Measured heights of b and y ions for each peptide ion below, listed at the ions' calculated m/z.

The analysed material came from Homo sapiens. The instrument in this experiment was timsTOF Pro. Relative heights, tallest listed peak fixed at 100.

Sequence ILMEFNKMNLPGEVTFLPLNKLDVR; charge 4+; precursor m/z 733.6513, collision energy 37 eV
  m=477.790 h=98 y8^2
  m=630.393 h=100 y5
  m=744.436 h=50 y6
  m=748.370 h=57 b6
  m=800.956 h=82 y14^2
  m=849.483 h=61 y15^2
  m=857.520 h=90 y7
  m=954.573 h=59 y8
  m=963.046 h=50 y17^2
  m=1067.657 h=62 y9
  m=1121.548 h=66 b9
  m=1214.726 h=58 y10
  m=1315.773 h=12 y11
  m=1543.884 h=23 y13

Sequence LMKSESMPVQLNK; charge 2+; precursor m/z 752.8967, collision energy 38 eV
  m=261.156 h=40 y2
  m=460.259 h=73 b4
  m=589.301 h=88 b5
  m=676.333 h=40 b6
  m=698.420 h=64 y6
  m=807.374 h=57 b7
  m=829.460 h=31 y7
  m=916.492 h=28 y8
  m=1003.495 h=71 b9
  m=1132.567 h=100 y10

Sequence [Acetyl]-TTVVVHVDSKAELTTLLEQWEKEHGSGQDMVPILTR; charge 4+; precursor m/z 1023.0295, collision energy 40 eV
  m=502.335 h=77 y4
  m=599.388 h=82 y5
  m=608.821 h=9 y11^2
  m=679.377 h=100 b6
  m=698.456 h=28 y6
  m=711.385 h=86 b13^2
  m=829.496 h=72 y7
  m=868.975 h=58 b16^2
  m=944.523 h=71 y8
  m=1216.635 h=44 y11
  m=1275.676 h=9 b22^2
  m=1334.674 h=64 y23^2
  m=1340.197 h=65 b23^2

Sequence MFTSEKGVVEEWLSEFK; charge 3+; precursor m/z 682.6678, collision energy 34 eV
  m=279.116 h=100 b2
  m=294.181 h=38 y2
  m=423.224 h=52 y3
  m=510.256 h=67 y4
  m=623.340 h=50 y5
  m=725.882 h=89 y12^2
  m=781.355 h=58 b7
  m=809.419 h=89 y6
  m=880.423 h=77 b8
  m=884.444 h=100 y15^2
  m=938.462 h=85 y7
  m=1067.504 h=60 y8
  m=1166.573 h=50 y9
  m=1237.577 h=32 b11
  m=1423.656 h=11 b12

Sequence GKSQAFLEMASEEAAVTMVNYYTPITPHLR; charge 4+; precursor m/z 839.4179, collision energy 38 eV
  m=417.253 h=100 y7^2
  m=496.747 h=95 b9^2
  m=532.266 h=65 b10^2
  m=619.320 h=19 b6
  m=732.404 h=82 b7
  m=740.343 h=63 b14^2
  m=775.861 h=45 b15^2
  m=833.499 h=45 y7
  m=902.974 h=65 y15^2
  m=934.547 h=52 y8
  m=938.493 h=65 y16^2
  m=992.487 h=22 b9
  m=1097.610 h=47 y9
  m=1260.674 h=47 y10
  m=1374.716 h=35 y11

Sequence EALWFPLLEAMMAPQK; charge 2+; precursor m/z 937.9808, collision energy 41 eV
  m=314.171 h=100 b3
  m=500.250 h=40 b4
  m=647.319 h=40 b5
  m=705.342 h=73 y6
  m=857.456 h=9 b7
  m=1228.643 h=30 y11

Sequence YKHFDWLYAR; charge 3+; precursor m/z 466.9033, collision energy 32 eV
  m=409.219 h=76 y3
  m=429.224 h=66 b3
  m=522.303 h=40 y4
  m=691.320 h=56 b5
  m=708.383 h=100 y5

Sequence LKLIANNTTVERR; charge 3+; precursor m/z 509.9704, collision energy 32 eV
  m=242.186 h=62 b2
  m=355.270 h=69 b3
  m=495.260 h=53 y8^2
  m=530.778 h=90 y9^2
  m=587.320 h=73 y10^2
  m=643.862 h=58 y11^2
  m=707.910 h=64 y12^2
  m=761.426 h=100 y6
  m=1060.549 h=55 y9
  m=1173.633 h=25 y10

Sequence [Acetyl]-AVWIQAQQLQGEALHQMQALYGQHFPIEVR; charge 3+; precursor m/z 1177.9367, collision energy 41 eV
  m=399.203 h=100 b3
  m=512.287 h=66 b4
  m=513.280 h=8 y8^2
  m=541.791 h=91 y9^2
  m=623.322 h=73 y10^2
  m=640.345 h=54 b5
  m=711.382 h=32 b6
  m=715.383 h=46 y12^2
  m=844.932 h=75 y14^2
  m=897.494 h=32 y7
  m=908.962 h=62 y15^2
  m=967.500 h=41 b8
  m=1069.552 h=60 y18^2
  m=1082.574 h=75 y9
  m=1087.544 h=41 b19^2
  m=1226.613 h=17 y21^2
  m=1283.155 h=72 y22^2
  m=1460.222 h=52 b25^2

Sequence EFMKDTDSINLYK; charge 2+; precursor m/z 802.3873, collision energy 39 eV
  m=310.176 h=100 y2
  m=408.159 h=51 b3
  m=423.260 h=75 y3
  m=536.254 h=57 b4
  m=537.303 h=17 y4
  m=651.281 h=58 b5
  m=852.446 h=43 y7
  m=953.494 h=20 y8
  m=1067.471 h=40 b9
  m=1068.521 h=29 y9
  m=1327.656 h=49 y11

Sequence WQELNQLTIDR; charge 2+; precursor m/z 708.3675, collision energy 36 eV
  m=444.188 h=86 b3
  m=504.278 h=73 y4
  m=617.362 h=100 y5
  m=671.315 h=68 b5
  m=745.420 h=52 y6
  m=859.463 h=90 y7
  m=912.457 h=68 b7
  m=972.547 h=84 y8
  m=1101.590 h=36 y9

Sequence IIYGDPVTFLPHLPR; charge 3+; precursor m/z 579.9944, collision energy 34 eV
  m=272.172 h=46 y2
  m=385.256 h=28 y3
  m=490.787 h=85 y8^2
  m=522.315 h=50 y4
  m=588.848 h=54 y10^2
  m=619.367 h=100 y5
  m=646.362 h=44 y11^2
  m=732.452 h=57 y6
  m=756.404 h=41 y13^2
  m=758.408 h=52 b7
  m=879.520 h=23 y7
  m=980.568 h=49 y8
  m=1079.636 h=36 y9
  m=1176.689 h=27 y10

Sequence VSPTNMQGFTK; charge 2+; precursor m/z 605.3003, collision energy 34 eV
  m=395.229 h=72 y3
  m=452.250 h=67 y4
  m=580.309 h=100 y5
  m=711.349 h=59 y6
  m=825.392 h=32 y7
  m=926.440 h=31 y8
  m=1023.493 h=55 y9
  m=1110.525 h=8 y10

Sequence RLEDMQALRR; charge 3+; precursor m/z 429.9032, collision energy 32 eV
  m=399.235 h=100 b3
  m=514.262 h=75 b4
  m=515.341 h=34 y4
  m=645.302 h=76 b5
  m=957.482 h=37 b8